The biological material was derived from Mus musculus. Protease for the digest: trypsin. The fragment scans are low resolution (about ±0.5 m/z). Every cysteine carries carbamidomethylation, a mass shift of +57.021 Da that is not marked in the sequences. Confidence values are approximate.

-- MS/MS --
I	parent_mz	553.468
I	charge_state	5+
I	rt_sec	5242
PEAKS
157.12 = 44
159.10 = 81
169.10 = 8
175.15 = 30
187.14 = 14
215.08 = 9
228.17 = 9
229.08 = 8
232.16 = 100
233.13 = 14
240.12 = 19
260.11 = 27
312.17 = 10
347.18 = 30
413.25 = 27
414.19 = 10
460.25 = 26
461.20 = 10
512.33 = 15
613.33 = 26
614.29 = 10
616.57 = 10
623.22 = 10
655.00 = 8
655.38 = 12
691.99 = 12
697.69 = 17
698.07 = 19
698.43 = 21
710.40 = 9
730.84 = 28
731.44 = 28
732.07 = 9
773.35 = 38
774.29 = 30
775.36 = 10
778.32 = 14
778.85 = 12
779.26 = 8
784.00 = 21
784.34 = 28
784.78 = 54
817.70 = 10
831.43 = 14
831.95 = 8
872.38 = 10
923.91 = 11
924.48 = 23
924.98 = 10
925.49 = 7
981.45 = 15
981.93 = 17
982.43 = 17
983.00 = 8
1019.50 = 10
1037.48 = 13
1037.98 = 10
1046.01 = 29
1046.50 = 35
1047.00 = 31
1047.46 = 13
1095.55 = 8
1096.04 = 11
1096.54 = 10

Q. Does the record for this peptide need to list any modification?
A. No, none.

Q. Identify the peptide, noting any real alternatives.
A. GVASVCVEDWNNRKEFVCTVTHR [confident]

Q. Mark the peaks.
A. b2+ at 157.12, immonium W at 159.10, y1+ at 175.15, b3+ at 228.17, y2+ at 312.17, y3+ at 413.25, y4+ at 512.33, y5+ at 613.33, y5+ 13C at 614.29, y15+++ at 655.00, b7-H2O+ at 655.38, y6+ at 773.35, y7+ at 872.38, y14++ at 923.91, y15++ at 981.45, y8+ at 1019.50, y16++ at 1046.01, y17++ at 1095.55

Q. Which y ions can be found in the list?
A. y1, y2, y3, y4, y5, y6, y7, y8, y14, y15, y16 and y17.

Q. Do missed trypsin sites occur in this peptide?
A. It contains 2, located after R13 and K14.